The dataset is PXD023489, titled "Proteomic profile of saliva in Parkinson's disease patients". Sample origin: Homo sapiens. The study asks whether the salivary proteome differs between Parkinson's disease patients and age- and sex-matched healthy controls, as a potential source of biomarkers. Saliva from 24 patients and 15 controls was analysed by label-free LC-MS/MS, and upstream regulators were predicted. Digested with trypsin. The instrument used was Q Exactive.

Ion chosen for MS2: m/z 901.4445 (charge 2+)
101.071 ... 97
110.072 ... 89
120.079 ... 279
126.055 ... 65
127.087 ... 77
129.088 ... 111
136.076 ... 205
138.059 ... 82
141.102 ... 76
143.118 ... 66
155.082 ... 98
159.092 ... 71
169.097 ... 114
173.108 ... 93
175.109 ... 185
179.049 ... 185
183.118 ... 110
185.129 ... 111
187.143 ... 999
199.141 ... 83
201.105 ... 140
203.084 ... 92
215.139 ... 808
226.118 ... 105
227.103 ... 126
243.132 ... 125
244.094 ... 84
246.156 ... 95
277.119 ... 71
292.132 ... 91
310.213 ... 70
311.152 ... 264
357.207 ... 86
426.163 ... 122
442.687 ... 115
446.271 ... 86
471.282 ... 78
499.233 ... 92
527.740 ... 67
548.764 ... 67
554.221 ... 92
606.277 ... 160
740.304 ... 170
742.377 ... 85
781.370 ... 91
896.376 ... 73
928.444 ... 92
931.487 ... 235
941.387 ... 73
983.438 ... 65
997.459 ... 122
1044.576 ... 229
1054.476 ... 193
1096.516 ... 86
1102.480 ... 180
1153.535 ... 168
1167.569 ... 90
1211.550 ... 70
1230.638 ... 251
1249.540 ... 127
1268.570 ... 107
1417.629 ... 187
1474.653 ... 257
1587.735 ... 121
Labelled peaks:
742.38 y7+
1102.48 y10+ +AEC(+57.02)
1249.54 y11+ +F
1417.63 y13+ +PA
1474.65 y14+ +G
1587.74 y15+ +L
215.14 b2+ +TL
310.21 b3-H2O+
187.14 a2+
226.12 internal GPA
110.07 immonium H
120.08 immonium F
Sequence: TLLGPAFAEC(+57.02)HALVDST
Confidence: 0.80
Lower-ranked matches: none in contention
Precursor neutral mass: 1800.874 Da